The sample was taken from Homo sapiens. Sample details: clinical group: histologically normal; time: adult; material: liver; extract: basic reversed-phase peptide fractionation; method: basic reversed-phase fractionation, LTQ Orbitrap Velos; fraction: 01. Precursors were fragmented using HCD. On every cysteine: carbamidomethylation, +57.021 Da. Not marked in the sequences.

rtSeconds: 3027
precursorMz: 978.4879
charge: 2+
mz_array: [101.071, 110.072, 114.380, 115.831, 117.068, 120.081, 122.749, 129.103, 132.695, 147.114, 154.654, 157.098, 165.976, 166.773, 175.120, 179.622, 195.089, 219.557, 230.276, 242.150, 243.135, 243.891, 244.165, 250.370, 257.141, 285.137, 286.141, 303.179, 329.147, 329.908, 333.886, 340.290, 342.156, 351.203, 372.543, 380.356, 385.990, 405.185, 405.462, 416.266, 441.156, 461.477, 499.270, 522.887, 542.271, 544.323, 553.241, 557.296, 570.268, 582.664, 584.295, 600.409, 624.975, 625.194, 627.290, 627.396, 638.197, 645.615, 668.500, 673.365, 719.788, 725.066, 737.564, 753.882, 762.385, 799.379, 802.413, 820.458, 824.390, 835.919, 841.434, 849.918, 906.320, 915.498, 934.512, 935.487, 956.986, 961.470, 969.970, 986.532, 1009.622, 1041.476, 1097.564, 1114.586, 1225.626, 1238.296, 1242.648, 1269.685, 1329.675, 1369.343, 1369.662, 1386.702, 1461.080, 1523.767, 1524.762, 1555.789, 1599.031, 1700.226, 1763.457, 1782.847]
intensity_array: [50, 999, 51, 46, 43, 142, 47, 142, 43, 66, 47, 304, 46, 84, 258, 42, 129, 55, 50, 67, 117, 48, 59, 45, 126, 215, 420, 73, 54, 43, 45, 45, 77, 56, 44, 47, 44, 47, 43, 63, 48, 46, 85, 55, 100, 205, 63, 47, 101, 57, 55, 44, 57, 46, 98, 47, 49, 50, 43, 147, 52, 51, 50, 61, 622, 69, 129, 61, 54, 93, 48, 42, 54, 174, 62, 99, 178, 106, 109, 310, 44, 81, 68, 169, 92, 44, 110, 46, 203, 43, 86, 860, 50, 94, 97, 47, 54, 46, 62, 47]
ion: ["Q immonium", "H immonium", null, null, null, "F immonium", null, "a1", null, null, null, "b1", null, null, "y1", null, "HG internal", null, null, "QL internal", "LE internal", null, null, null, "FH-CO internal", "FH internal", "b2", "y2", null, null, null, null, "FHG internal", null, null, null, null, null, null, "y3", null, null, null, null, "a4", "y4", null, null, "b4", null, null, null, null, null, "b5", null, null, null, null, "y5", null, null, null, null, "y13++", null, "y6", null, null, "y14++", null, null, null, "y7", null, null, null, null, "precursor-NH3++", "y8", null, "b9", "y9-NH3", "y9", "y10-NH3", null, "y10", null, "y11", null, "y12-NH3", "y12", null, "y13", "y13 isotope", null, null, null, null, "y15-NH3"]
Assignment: [+43.0058]-LEFHGSQQALEEQLQR
Confidence: firm, 99%
Chemical formula: C83H130N26O29 | Theoretical neutral mass: 1954.9497 Da | Matched intensity: 67% | Protein: Probable D-lactate dehydrogenase, mitochondrial (LDHD, Q86WU2) | Position in protein: 326-341 | Order taken from the database: none